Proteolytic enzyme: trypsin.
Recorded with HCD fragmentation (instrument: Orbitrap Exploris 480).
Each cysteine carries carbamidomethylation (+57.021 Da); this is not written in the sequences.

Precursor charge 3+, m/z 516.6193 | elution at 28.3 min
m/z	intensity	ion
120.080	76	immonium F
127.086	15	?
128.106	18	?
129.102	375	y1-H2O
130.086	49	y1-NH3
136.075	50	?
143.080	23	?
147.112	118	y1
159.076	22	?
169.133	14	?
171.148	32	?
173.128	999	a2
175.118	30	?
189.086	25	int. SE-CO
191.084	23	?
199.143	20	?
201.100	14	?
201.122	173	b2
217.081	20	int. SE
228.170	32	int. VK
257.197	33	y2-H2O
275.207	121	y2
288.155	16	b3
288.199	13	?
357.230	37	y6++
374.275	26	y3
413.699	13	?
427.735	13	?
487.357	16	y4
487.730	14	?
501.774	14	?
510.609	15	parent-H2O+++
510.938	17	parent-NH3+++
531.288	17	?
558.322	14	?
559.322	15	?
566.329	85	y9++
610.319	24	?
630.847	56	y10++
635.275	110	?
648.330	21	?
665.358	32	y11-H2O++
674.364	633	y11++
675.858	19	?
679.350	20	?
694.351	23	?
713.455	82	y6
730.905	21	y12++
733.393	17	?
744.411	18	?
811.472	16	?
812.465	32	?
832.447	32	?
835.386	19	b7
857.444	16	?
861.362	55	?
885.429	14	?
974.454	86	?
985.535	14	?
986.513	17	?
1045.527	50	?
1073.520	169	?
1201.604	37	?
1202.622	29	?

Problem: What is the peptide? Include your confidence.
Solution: SLSEFRDPELVKK
Confidence: confident